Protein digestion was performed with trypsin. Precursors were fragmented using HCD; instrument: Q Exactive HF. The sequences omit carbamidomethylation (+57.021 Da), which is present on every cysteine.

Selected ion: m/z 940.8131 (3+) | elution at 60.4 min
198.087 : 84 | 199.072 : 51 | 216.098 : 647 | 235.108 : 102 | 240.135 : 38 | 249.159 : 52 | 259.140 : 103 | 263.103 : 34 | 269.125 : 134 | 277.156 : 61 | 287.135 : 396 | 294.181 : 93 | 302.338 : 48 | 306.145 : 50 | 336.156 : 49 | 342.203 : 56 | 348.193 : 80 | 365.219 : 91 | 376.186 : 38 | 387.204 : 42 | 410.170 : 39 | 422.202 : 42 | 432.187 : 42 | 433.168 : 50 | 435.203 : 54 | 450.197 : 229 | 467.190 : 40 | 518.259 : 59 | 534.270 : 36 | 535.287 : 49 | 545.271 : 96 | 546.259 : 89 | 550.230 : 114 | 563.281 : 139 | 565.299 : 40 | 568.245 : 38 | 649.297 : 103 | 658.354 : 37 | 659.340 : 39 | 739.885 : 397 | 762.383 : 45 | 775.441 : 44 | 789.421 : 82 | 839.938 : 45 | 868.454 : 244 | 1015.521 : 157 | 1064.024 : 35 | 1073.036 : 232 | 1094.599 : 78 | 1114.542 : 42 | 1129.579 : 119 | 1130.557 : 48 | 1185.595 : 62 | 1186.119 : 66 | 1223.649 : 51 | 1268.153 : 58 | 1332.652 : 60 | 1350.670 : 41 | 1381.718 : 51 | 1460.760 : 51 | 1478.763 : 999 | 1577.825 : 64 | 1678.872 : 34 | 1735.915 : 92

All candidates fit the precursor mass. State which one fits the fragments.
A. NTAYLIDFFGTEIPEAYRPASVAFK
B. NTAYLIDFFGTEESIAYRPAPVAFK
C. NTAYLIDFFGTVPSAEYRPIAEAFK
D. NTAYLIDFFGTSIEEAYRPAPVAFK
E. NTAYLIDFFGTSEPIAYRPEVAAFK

Option: C; peptide: NTAYLIDFFGTVPSAEYRPIAEAFK. The counts of b and y ions that match are 16 for A, 17 for B, 23 for C, 17 for D and 16 for E.

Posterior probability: 0.99
Ions assigned:
198.087 → b2-H2O
199.072 → b2-NH3
216.098 → b2
235.108 → int AY
259.140 → a3
263.103 → int DF
269.125 → b3-H2O
277.156 → y2-NH3
287.135 → b3
294.181 → y2
306.145 → int FGT
336.156 → int TAY
342.203 → int LID
348.193 → y3-NH3
365.219 → y3
376.186 → int IDF
410.170 → int DFF
422.202 → a4
432.187 → b4-H2O
433.168 → b4-NH3
450.197 → b4
467.190 → int DFFG
535.287 → a5
545.271 → b5-H2O
546.259 → b5-NH3
563.281 → b5
565.299 → y5
658.354 → b6-H2O
659.340 → b6-NH3
739.885 → y13++
775.441 → y7
789.421 → y14++
839.938 → y15++
868.454 → y16++
1015.521 → y18++
1064.024 → y19-H2O++
1073.036 → y19++
1094.599 → y9
1129.579 → y20++
1186.119 → y21++
1223.649 → y10
1381.718 → y12
1460.760 → y13-H2O
1478.763 → y13
1577.825 → y14
1678.872 → y15
1735.915 → y16